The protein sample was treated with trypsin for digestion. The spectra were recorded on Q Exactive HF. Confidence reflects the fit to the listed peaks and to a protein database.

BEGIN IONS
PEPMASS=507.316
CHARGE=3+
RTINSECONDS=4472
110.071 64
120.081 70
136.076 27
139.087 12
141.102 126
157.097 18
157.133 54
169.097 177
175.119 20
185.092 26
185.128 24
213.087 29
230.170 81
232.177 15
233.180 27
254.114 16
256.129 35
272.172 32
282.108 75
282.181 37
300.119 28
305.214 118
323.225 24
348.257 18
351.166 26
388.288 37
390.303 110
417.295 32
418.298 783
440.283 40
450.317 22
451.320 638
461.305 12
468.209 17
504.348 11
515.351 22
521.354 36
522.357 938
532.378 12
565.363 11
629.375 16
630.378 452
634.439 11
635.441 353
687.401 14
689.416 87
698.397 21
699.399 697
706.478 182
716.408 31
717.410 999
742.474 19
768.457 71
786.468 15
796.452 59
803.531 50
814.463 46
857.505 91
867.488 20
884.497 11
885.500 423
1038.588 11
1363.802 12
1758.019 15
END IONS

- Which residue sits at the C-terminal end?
  Lysine, i.e. K.

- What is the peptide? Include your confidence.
  1. (tmtpro)-LPDSPALAK(tmtpro) (0.99)

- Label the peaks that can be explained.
  internal PA-CO 141.102
internal SP-CO 157.097
internal AL-CO 157.133
internal PA 169.097
internal SP 185.092
internal AL 185.128
internal PD 213.087
internal SPA 256.129
internal PDS-H2O 282.108
internal PAL 282.181
internal PDS 300.119
whole tag 305.214
a1 390.303
b1 418.298
y1 451.320
internal PDSPA 468.209
y2-H2O 504.348
b2 515.351
y2 522.357
b3 630.378
y3 635.441
a4 689.416
b4-H2O 699.399
y4 706.478
b4 717.410
a5 786.468
b5-H2O 796.452
y5 803.531
b5 814.463
a6 857.505
b6-H2O 867.488
b6 885.500

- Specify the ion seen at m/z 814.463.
  The peak at m/z 814.463 comes from b5, that is, the first 5 residues (LPDSP), charge 1+.

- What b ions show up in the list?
  b1, b2, b3, b4, b5 and b6.

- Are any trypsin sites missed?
  The peptide contains none.